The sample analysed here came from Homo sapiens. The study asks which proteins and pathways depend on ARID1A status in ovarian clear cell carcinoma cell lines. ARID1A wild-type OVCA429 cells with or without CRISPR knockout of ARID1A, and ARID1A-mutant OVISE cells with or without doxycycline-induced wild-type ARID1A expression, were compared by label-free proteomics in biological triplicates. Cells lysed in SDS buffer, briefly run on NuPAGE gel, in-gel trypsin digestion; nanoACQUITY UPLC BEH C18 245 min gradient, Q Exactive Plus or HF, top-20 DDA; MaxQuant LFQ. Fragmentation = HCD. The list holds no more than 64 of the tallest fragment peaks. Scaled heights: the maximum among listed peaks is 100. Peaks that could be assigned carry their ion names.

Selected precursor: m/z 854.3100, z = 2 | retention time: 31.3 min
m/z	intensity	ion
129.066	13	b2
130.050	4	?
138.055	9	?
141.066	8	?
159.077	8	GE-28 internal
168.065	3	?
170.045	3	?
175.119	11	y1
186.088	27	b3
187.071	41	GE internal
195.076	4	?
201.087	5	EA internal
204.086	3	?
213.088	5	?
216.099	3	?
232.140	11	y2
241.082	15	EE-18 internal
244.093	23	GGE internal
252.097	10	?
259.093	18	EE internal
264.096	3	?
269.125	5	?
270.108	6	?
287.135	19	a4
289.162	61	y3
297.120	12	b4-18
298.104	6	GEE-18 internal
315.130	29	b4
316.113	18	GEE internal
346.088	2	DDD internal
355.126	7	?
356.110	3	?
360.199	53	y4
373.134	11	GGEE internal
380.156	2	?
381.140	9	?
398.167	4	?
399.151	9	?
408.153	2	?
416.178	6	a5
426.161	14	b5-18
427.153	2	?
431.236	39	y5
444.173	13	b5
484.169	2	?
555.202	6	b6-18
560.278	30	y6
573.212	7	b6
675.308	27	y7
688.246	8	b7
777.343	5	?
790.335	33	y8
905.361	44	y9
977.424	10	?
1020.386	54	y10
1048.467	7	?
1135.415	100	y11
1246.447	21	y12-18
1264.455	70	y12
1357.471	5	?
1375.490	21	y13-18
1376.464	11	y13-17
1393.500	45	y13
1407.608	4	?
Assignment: AGGEEEDDDDDEAAGGR (confidence 0.99)
Mods: none; Bonds covered: 15 of 16